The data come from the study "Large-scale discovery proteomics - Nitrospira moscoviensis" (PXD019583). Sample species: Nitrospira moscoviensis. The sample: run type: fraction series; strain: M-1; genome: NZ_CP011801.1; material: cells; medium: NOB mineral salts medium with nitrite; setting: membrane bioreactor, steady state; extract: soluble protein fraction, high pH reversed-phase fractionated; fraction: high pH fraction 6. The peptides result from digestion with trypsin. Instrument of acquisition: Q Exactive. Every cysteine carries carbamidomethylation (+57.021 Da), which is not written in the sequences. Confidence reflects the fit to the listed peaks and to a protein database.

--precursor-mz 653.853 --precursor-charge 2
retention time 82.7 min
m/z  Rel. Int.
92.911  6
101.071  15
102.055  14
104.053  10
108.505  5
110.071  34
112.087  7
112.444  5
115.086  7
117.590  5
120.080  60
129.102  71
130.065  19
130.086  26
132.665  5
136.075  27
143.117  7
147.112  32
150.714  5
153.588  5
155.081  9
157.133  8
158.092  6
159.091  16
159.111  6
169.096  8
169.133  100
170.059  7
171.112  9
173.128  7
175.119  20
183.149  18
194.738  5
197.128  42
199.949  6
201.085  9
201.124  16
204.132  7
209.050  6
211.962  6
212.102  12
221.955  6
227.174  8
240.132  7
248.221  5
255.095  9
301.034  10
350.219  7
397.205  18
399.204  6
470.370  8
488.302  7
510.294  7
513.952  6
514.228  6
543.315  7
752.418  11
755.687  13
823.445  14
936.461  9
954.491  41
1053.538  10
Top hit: GVPVMAELLSYK
Posterior probability: 0.99
Elemental formula: C60H99N13O17S
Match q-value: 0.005
From protein: HEAT repeat domain-containing protein (NITMOv2_3656, A0A0K2GGG0)
Organism: Nitrospira moscoviensis
Precursor neutral mass: 1305.691 Da
Residues the ladder does not order: G1-V4, E7-L8, S10-Y11
Peak assignments: E immonium at 102.06 | M immonium at 104.05 | a2 at 129.10 | y1-NH3 at 130.09 | Y immonium at 136.08 | y1 at 147.11 | y3 at 397.21 | internal PVMA at 399.20 | y4 at 510.29 | y6 at 752.42 | y7 at 823.45 | y8 at 954.49